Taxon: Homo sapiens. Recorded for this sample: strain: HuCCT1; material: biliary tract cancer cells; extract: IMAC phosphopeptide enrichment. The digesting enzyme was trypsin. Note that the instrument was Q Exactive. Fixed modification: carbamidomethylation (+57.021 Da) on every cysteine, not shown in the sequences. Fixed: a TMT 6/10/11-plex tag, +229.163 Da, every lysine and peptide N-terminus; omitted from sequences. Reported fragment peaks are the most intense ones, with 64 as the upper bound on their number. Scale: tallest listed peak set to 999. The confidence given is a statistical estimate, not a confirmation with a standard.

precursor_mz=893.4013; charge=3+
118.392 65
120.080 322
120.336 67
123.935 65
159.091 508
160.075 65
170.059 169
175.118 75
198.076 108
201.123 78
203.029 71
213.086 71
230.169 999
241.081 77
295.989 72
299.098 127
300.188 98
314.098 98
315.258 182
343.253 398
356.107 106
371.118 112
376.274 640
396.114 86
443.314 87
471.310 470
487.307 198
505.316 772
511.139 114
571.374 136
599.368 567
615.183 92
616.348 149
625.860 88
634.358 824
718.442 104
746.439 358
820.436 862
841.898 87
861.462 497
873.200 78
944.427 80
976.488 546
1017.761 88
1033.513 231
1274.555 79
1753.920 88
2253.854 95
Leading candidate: IQQFDDGGS[+79.9663]DEEDIWEEK
How sure: 99%
Molecular formula: C107[13C]8H171N24[15N]2O45P
Calculated mass: 2677.1838 Da
Error: -0.7 ppm
Explained intensity: 78%
Bond coverage: 11 of 17
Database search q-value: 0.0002
From protein: Serine/threonine-protein phosphatase 6 regulatory subunit 3 (PPP6R3, Q5H9R7)
Position in protein: 609-626
Neutral mass: 2677.182 Da
Order not shown by the fragments: G8-I14
Peak assignments: 120.080 Imm-F; 159.091 Imm-W; 230.169 tag ion; 315.258 a1; 343.253 b1; 376.274 y1; 443.314 a2; 471.310 b2; 487.307 y2-H2O; 505.316 y2; 571.374 a3; 599.368 b3; 616.348 y3-H2O; 634.358 y3; 718.442 a4; 746.439 b4; 820.436 y4; 861.462 b5; 976.488 b6; 1033.513 b7